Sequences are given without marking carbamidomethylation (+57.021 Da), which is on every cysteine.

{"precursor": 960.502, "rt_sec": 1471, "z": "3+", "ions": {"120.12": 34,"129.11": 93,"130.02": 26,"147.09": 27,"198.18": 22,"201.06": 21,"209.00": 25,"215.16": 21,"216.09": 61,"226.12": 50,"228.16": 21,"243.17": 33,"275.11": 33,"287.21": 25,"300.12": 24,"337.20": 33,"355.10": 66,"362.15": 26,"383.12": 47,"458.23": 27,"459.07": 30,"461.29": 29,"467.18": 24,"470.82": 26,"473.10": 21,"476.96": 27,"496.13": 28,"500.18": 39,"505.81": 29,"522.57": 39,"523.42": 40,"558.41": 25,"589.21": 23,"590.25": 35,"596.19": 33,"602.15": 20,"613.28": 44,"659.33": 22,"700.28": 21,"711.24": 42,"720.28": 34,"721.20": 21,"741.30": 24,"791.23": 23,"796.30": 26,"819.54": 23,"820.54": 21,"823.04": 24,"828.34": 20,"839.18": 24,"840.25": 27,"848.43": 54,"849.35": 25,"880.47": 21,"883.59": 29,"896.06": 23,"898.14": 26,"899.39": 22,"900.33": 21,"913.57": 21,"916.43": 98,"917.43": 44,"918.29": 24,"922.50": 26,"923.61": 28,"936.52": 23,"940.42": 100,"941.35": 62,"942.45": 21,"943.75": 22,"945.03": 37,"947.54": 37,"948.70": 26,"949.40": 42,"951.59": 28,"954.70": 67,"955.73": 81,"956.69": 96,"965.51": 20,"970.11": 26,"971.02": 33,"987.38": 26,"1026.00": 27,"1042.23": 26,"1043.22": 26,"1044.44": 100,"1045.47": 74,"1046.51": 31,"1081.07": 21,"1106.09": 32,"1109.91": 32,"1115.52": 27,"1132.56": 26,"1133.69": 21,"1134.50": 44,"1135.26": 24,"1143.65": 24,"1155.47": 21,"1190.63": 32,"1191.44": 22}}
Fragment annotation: 120.12 = immonium F; 129.11 = y1-H2O; 147.09 = y1; 201.06 = b4²⁺; 215.16 = a2; 243.17 = b2; 275.11 = y2; 300.12 = b3; 362.15 = y3; 461.29 = y4; 500.18 = b5; 558.41 = y11²⁺; 589.21 = y5; 613.28 = b6; 659.33 = y13²⁺; 700.28 = b7; 791.23 = y7; 796.30 = y15²⁺ or b8-NH3; 848.43 = y8; 849.35 = y8+i; 947.54 = y9; 948.70 = y9+i; 954.70 = parent-H2O³⁺; 970.11 = y18²⁺; 1044.44 = y10; 1045.47 = y10+i; 1115.52 = y11; 1134.50 = y21²⁺; 1190.63 = y22²⁺
Hits:
  NKGTVISLQSFLCNSDAPVGTTQVSKK: secure
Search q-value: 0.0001
From protein: Eukaryotic initiation factor 4B (eIF4B, Q7PLL3)
Residues: 11-37
Taxon: Drosophila melanogaster

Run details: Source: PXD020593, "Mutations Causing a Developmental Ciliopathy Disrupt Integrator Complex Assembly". Species in the dataset: Drosophila melanogaster and Homo sapiens. Experimental condition: strain: S2. Enzymatic digestion was performed using trypsin. Acquired on Orbitrap Fusion. Expect fragment mass errors of up to 0.5 m/z.